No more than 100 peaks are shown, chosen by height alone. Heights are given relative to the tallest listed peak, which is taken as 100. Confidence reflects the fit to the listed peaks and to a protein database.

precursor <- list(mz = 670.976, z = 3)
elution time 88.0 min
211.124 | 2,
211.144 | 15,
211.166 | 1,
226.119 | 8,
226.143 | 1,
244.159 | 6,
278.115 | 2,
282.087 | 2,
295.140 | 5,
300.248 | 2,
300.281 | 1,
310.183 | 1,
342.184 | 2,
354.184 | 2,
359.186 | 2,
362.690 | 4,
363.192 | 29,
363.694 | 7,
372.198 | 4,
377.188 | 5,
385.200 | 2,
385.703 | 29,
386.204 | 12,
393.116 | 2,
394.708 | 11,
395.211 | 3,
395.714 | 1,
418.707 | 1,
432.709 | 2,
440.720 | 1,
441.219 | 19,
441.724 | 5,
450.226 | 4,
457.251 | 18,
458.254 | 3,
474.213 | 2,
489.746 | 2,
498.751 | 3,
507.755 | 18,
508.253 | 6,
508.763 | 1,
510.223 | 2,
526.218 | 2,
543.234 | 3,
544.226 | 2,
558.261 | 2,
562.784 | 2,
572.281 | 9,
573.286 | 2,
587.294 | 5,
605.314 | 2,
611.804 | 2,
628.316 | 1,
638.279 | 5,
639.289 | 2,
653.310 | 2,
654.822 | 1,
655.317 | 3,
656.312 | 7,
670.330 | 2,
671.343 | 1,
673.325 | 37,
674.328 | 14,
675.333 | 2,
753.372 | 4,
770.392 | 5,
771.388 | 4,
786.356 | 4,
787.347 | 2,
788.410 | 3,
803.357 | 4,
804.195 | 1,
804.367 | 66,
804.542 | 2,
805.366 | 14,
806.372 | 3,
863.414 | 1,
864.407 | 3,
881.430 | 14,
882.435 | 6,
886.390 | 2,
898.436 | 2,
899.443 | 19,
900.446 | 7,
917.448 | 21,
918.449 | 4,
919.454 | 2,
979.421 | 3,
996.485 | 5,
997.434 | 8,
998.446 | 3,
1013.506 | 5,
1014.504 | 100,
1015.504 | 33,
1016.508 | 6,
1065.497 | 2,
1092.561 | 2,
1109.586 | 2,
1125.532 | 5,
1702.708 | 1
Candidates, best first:
1. EK(+4)DDLS(ph)PQPLMTDFER(+6): firm
Calculated monoisotopic mass: 2009.9051 Da | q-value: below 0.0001 | Protein: Intermembrane lipid transfer protein VPS13D (VPS13D, Q5THJ4) | Position in protein: 1133-1148 | Organism: Homo sapiens | Stretches of unproven order: E1-L5, S6-Q8, E15-R16
Marked peaks: 211.144 internal-PL, 226.119 internal-PQ, 244.159 b2-H2O, 310.183 y2, 342.184 internal-PLM, 359.186 b3-H2O, 393.116 internal-S(ph)PQ, 450.226 b8-H3PO4++, 457.251 y3, 458.254 y3 isotope, 474.213 b4-H2O, 498.751 b9-H3PO4++, 507.755 y8++, 508.253 y8++ isotope, 558.261 internal-PLMTD, 562.784 y9-H2O++, 572.281 y4, 573.286 y4 isotope, 587.294 b5-H2O, 605.314 b5, 611.804 y10-NH3++, 654.822 y11-H3PO4++, 655.317 y5-H2O, 673.325 y5, 674.328 y5 isotope, 675.333 y5 2nd isotope, 786.356 y6-H2O, 787.347 y6-NH3, 804.367 y6, 805.366 y6 isotope, 806.372 y6 2nd isotope, 899.443 b8-H3PO4, 900.446 b8-H3PO4 isotope, 917.448 y7, 918.449 y7 isotope, 919.454 y7 2nd isotope, 979.421 b8-H2O, 996.485 b9-H3PO4, 1014.504 y8, 1015.504 y8 isotope, 1016.508 y8 2nd isotope, 1109.586 b10-H3PO4, 1125.532 y9-NH3

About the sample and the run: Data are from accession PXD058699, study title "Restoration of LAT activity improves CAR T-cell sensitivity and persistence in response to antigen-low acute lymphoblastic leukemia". The sample is from Homo sapiens. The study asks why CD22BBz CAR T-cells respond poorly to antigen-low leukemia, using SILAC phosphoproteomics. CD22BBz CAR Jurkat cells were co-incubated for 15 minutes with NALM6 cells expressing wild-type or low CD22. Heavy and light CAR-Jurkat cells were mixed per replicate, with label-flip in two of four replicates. Enzymatic digestion was performed using trypsin. Note that the data were acquired on Q Exactive HF-X with HCD fragmentation.